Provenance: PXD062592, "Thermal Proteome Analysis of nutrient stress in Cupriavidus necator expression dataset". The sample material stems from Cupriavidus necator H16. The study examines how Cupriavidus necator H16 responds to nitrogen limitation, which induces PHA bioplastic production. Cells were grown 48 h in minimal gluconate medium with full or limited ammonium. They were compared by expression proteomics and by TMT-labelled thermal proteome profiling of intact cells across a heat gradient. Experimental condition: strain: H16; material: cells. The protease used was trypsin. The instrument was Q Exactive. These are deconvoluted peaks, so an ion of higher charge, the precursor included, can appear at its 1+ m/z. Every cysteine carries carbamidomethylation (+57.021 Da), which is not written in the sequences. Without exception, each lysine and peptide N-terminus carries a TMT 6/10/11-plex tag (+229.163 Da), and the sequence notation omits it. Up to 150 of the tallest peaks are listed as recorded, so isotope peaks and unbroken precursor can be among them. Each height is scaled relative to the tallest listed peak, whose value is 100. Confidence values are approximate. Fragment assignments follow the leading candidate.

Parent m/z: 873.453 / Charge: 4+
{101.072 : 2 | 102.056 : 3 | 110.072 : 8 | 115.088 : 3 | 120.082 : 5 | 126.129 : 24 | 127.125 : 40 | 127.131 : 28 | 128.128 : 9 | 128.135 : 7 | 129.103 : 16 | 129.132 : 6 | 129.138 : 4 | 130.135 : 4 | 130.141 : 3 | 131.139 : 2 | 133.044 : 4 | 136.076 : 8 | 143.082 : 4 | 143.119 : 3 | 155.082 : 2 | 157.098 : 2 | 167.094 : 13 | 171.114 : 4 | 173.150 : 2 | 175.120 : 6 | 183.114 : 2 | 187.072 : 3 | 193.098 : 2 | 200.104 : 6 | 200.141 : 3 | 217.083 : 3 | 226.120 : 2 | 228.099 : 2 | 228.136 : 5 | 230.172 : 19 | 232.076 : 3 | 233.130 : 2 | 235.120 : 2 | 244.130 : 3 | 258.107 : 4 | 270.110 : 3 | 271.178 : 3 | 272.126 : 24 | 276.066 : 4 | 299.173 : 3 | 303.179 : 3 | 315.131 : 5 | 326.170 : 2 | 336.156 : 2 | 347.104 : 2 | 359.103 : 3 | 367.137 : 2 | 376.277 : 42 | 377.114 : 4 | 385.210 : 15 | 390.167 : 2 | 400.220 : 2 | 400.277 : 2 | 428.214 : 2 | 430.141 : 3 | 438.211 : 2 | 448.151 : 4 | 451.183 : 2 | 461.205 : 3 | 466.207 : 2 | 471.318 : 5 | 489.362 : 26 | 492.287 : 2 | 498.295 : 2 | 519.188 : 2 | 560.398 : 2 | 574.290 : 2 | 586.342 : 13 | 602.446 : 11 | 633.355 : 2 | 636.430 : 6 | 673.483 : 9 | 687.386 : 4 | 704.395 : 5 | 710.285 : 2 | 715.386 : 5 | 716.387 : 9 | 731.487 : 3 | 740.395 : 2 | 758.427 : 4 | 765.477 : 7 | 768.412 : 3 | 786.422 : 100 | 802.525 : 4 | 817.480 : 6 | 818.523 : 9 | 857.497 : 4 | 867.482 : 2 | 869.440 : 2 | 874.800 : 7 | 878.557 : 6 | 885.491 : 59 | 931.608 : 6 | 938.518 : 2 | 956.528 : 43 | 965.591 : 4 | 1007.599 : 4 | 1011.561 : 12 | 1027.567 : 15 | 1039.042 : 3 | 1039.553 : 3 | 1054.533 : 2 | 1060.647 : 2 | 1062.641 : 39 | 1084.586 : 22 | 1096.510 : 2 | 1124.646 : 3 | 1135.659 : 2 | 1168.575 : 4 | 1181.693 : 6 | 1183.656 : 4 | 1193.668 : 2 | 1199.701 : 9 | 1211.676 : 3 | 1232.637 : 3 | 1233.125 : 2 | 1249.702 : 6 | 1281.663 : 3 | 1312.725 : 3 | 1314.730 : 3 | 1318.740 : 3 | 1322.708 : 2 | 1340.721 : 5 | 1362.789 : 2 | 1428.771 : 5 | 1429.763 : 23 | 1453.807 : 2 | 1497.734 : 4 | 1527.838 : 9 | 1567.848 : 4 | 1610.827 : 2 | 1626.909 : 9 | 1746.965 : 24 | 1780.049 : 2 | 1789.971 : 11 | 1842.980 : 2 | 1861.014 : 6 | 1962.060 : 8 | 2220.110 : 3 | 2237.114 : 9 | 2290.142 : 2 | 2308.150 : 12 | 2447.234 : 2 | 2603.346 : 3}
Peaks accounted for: y1 376.277; y2 489.362; y3 602.446; y4 673.483; y5 802.525; y6 965.591; y7 1062.641; y8 1199.701; y9 1314.730; y10 1428.771; y11 1527.838; y12 1626.909; y13 1789.971; y14 1861.014; y15 1962.060; y16²⁺ 1039.042; y17 2237.114; y18 2308.150; y20²⁺ 1232.637; y22³⁺ 869.440; b2 400.277; b3 471.318; b4 586.342; b5 715.386; b6 786.422; b7 885.491; b8 956.528; b9 1027.567; b10 1084.586; b11 1183.656; y8-H2O 1181.693; y17-NH3 2220.110; y18-H2O 2290.142; y20-NH3 2447.234; b6-H2O 768.412; b7-H2O 867.482; b8-H2O 938.518; a5 687.386; a6 758.427; a7 857.497; internal AA-CO 115.088; internal GV-CO 129.103; internal AA 143.082; internal AV-CO 143.119; internal GV 157.098; internal AV 171.114; internal AD 187.072; internal AAG 200.104; internal DT 217.083; internal AGV 228.136; internal AC 232.076; internal HP 235.120; internal CD 276.066; internal VAAG 299.173; internal TAY 336.156; internal ACD 347.104; internal CDT-H2O 359.103; internal NDH 367.137; internal CDT 377.114; internal PYE 390.167; internal VVND 428.214; internal ACDT 448.151; internal DTAY 451.183; internal PYEA 461.205; internal VNDH 466.207; internal PYEAI 574.290; Imm-E 102.056; Imm-H 110.072; Imm-C(cam) 133.044; Imm-Y 136.076; whole tag 230.172; reporter 126.129; reporter 127.125; reporter 127.131; reporter 128.128; reporter 128.135; reporter 129.132; reporter 129.138; reporter 130.135; reporter 130.141; reporter 131.139
Top candidate: GLADEAVAAGVACDTAYVVNDHPYEAIIK
Match probability: 99%
Formula: C149[13C]8H246N36[15N]2O49S | Theoretical neutral mass: 3489.7856 Da | Source protein: Universal stress protein (H16_A2649, Q0K8E2) | Residues: 73-101 | Neutral mass: 3489.783 Da | Order taken from the database: G1-L2